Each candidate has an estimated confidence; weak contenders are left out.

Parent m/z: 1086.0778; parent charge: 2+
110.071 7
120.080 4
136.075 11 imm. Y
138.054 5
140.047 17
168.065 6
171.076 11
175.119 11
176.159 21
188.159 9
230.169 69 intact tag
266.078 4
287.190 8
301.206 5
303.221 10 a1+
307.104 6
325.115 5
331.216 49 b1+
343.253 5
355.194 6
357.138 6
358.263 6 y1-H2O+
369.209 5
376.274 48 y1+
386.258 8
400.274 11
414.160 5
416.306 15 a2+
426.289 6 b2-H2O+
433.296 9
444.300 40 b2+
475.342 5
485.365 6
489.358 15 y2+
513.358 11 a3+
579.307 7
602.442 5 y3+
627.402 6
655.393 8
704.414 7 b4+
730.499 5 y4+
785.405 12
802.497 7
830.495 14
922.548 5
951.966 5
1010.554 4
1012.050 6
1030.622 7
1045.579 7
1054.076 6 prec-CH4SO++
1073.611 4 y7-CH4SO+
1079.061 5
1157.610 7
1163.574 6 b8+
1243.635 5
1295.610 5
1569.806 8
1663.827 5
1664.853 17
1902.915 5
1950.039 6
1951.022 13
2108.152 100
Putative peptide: (+229.16)-TLPYSQDEMM(+15.99)QIIK(+229.16)
Confidence: 0.50
Also possible: (+229.16)-TLPYSQDEM(+15.99)MQIIK(+229.16), 0.45
Protein match: RuvB-like helicase (NEMVEDRAFT_v1g186514, A7S760); Taxon: Nematostella vectensis

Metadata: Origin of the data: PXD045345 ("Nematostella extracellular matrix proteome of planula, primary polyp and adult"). Sample origin: Nematostella vectensis. Sample details: material: decellularized mesoglea (extracellular matrix). The enzyme used for digestion was trypsin. Instrument for these spectra: Q Exactive.